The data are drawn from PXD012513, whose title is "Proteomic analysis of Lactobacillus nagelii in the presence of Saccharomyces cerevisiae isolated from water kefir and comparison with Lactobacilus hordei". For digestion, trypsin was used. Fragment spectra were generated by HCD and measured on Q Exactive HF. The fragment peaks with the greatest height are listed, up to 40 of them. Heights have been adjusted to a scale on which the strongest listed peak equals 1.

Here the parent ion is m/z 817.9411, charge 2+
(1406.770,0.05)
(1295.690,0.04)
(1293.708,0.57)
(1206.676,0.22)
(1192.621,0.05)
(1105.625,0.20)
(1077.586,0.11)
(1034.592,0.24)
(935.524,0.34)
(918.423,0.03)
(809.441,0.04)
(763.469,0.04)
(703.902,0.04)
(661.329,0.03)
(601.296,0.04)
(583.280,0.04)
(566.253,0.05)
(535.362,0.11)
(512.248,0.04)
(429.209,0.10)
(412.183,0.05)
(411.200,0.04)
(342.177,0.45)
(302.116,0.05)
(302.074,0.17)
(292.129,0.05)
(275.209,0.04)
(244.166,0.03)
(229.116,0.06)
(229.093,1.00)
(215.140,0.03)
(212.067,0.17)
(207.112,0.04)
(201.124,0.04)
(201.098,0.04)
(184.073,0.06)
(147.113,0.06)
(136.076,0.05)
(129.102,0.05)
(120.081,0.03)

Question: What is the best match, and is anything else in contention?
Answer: NNISTAVGDIDFLKK
Match probability: 0.99
Close rivals: none

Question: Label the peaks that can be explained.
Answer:
y1 147.113
y2 275.209
y4 535.362
y6 763.469
y8 935.524
y9 1034.592
y10 1105.625
y11 1206.676
y12 1293.708
y13^2 703.902
b2 229.093
b3 342.177
b4 429.209
b6 601.296
y1-H2O 129.102
b2-NH3 212.067
b4-H2O 411.200
b4-NH3 412.183
b5-H2O 512.248
b6-H2O 583.280
a2 201.098
prec-NH3^2 809.441
int. IS 201.124
immonium F 120.081

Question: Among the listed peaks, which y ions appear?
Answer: y1, y2, y4, y6, y8, y9, y10, y11, y12 and y13.

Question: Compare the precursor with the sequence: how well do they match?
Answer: The calculated m/z equals 817.9410; accordingly, the error equals +0.1 ppm.

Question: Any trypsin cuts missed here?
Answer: The peptide has 1, after K14.